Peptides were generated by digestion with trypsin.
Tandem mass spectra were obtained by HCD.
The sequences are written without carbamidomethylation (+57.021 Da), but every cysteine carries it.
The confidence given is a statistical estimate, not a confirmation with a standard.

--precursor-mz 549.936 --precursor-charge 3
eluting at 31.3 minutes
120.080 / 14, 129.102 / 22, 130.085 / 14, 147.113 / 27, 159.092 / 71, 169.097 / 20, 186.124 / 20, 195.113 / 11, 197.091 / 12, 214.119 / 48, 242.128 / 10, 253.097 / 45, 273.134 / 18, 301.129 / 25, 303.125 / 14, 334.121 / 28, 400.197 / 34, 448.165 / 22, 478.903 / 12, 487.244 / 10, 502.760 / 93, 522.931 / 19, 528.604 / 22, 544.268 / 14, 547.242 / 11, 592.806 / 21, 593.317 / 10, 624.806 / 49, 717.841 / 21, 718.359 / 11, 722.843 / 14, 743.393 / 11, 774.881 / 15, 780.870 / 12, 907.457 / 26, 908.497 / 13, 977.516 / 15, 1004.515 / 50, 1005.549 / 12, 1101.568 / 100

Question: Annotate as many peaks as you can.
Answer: 147.11 -> y1, 907.46 -> y8, 1004.52 -> y9, 502.76 -> y9^2, 1101.57 -> y10, 624.81 -> y11^2, 717.84 -> y12^2, 214.12 -> b2, 400.20 -> b3, 547.24 -> b4, 129.10 -> y1-H2O, 130.09 -> y1-NH3, 592.81 -> y11-CH4SO^2, 197.09 -> b2-NH3, 186.12 -> a2, 528.60 -> precursor-CH4SO^3, 544.27 -> precursor-NH3^3, 195.11 -> internal PP, 273.13 -> internal NW-CO, 301.13 -> internal NW, 334.12 -> internal WM(+15.99), 448.17 -> internal NWM(+15.99), 120.08 -> immonium F, 159.09 -> immonium W

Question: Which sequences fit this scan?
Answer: VNWM(+15.99)PPPSRADSFK [99%]

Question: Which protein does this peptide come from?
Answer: Putative tenascin-XA (TNXA, Q16473), residues 262 to 275 (other genes whose proteins hold it: 1).

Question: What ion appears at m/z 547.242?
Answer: Peak m/z 547.242 -> b4: the first 4 residues (VNWM), charge 1+.

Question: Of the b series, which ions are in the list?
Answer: b2, b3 and b4.